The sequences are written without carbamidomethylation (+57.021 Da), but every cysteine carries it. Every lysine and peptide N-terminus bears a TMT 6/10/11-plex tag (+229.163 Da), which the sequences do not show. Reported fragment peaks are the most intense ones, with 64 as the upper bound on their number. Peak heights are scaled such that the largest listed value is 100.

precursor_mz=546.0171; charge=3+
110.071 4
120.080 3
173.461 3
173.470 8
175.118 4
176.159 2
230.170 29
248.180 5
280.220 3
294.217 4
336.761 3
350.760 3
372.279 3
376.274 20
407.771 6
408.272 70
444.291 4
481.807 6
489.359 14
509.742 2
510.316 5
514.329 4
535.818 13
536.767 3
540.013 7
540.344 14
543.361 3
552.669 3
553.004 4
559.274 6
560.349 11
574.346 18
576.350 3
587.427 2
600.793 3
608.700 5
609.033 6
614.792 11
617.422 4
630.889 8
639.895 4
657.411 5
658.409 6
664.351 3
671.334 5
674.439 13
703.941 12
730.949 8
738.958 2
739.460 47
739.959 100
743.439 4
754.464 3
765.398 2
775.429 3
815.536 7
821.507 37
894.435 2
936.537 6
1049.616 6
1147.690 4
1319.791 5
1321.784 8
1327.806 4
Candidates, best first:
1. KLDFGQLK | secure
PTMs: only the fixed ones; Molecular formula: C68[13C]12H133N14[15N]3O18; Mass error: -2.0 ppm; Share of listed intensity explained: 45%; Backbone bonds with an ion: 7 of 7; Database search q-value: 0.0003; Protein match: Protein kinase domain-containing protein (CTHT_0061570, G0SFC6)
Fragment ions: 120.08 = immonium F, 230.17 = tag ion, 294.22 = b1++, 350.76 = b2++, 376.27 = y1, 408.27 = b3++, 481.81 = b4++, 489.36 = y2, 510.32 = b5++, 540.01 = p-H2O+++, 540.34 = p-NH3+++, 574.35 = b6++, 587.43 = b1, 617.42 = y3, 630.89 = b7++, 657.41 = y4-NH3, 674.44 = y4, 815.54 = b3, 821.51 = y5, 936.54 = y6, 1049.62 = y7, 1147.69 = b6
Probable co-eluting peptide: FATDTEAEVAVVR [z=3] - 175.12 = y1, 444.29 = y4, 543.36 = y5, 664.35 = b4, 743.44 = y7, 765.40 = b5, 894.44 = b6

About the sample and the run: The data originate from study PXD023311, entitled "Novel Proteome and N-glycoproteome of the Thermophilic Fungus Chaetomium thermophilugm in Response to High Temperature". Sample species: Thermochaetoides thermophila. Recorded for this sample: strain: CGMCC 3.17990; material: mycelium; medium: CCM medium; time: 3 days growth; temperature: 30, 50 and 55 °C mixed in one TMT set; fraction: 6. Peptides were generated by digestion with trypsin. The measurements used Q Exactive Plus as the mass spectrometer and HCD for fragmentation.